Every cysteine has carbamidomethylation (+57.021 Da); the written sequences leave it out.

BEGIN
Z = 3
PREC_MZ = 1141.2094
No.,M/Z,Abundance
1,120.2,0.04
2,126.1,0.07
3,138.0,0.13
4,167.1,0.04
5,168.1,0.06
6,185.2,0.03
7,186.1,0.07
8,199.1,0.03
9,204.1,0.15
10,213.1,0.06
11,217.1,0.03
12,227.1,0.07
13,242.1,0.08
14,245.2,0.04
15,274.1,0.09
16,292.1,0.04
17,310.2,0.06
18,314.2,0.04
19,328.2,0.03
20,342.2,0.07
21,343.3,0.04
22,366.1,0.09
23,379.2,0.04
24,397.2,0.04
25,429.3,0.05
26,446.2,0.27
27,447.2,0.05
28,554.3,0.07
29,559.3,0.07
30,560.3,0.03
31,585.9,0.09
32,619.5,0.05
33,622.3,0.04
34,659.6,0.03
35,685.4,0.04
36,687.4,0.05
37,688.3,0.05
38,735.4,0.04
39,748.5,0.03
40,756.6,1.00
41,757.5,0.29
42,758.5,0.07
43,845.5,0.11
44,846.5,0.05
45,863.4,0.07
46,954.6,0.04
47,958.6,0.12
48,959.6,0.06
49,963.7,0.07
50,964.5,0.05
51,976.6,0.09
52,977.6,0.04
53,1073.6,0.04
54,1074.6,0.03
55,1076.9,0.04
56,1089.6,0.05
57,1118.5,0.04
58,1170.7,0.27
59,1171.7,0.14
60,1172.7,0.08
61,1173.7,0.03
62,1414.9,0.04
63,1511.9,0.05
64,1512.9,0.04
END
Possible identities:
- LQYDVEDIIT(+79.97)PEPETSPPFPDLSAQLPSSR: 75%
- LQYDVEDIITPEPETS(+79.97)PPFPDLSAQLPSSR: 20%
Protein: Syntaxin-binding protein 5-like (STXBP5L, Q9Y2K9); Position in protein: 559-588; Species: Homo sapiens
Fragment matches (best match): y14 2+ = 756.6, y11 = 1170.7, y4 = 446.2, y11 isotope = 1171.7, y9 = 958.6, y8 = 845.5, y11 2+ = 585.9, b8 = 976.6, b2 = 242.1, y5 = 559.3, y18 2+ = 963.7, y9 isotope = 959.6, y6 = 687.4, y4-NH3 = 429.3, y4 isotope = 447.2, b9 = 1089.6, y14 = 1511.9, b5 = 619.5, y13 = 1414.9, b8 isotope = 977.6, y14 isotope = 1512.9, Imm-F = 120.2, y18-H2O 2+ = 954.6, y10 = 1073.6, y2-NH3 = 245.2, y10 isotope = 1074.6, y5 isotope = 560.3

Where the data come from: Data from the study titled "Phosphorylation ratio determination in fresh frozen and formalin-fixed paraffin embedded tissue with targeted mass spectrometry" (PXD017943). The sample originates from Homo sapiens. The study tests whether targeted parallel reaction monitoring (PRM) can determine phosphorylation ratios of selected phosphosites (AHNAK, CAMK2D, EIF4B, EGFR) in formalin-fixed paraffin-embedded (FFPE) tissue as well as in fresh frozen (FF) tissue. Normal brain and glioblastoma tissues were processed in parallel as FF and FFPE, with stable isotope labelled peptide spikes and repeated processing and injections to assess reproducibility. MS used: Orbitrap Fusion Lumos. Expect fragment mass errors of up to 0.5 m/z.